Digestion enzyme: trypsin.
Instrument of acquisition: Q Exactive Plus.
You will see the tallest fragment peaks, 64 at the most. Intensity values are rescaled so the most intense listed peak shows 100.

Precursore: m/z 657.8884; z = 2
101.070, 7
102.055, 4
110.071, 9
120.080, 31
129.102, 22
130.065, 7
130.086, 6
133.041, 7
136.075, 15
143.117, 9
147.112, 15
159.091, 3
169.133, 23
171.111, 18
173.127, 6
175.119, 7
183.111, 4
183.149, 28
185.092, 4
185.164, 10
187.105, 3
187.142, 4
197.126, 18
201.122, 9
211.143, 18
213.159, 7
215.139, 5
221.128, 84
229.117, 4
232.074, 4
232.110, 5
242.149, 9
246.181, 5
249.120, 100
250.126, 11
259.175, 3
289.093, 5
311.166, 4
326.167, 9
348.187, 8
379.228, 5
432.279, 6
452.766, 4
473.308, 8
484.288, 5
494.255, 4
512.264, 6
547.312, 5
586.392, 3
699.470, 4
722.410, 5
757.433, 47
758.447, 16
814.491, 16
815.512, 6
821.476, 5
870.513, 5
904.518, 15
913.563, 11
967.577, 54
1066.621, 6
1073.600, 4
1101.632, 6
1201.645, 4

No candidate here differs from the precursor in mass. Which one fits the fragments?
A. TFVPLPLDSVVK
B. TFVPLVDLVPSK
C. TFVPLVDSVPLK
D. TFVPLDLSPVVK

Answer: A

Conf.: very high
Explained peaks:
  120.080 Imm-F
  129.102 y1-H2O
  130.086 y1-NH3
  147.112 y1
  169.133 int VP-CO
  183.149 int PL-CO
  187.105 int SV
  197.126 int VP
  201.122 int LD-CO
  211.143 int PL
  221.128 a2
  229.117 int LD
  246.181 y2
  249.120 b2
  326.167 int PLD
  348.187 b3
  379.228 y7++
  432.279 y4
  484.288 y9++
  512.264 int PLDSV
  547.312 y5
  757.433 y7
  870.513 y8
  967.577 y9
  1066.621 y10
Looks chimeric with: LGAC[+57.0215]VDLLGGLVK [z=2] - b2 171.111, b3 242.149, y7 699.470, y8 814.491, y9 913.563, y10 1073.600, y12 1201.645